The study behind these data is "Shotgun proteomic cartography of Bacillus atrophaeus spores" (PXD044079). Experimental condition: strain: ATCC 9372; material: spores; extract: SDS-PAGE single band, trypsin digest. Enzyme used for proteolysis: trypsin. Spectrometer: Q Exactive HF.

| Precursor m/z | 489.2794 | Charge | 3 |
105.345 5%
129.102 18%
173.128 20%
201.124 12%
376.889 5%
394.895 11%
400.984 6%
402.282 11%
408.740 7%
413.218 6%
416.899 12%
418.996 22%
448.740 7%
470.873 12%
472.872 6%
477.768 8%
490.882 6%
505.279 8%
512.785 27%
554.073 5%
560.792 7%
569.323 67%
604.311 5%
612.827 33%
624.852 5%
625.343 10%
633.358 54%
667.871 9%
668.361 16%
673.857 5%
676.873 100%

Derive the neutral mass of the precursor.
With 1.00728 as the proton mass, (m/z − 1.00728) × 3 = 1464.816 Da.

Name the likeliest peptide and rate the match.
LSQLAHREEVRK - 99%

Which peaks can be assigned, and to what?
676.87: y11++
569.32: y9++
633.36: y10++
512.79: y8++
173.13: a2
129.10: y1-H2O
668.36: y11-NH3++
201.12: b2
402.28: y3
667.87: y11-H2O++
408.74: y6++

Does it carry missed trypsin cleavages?
The count is 2, after R7 and R11.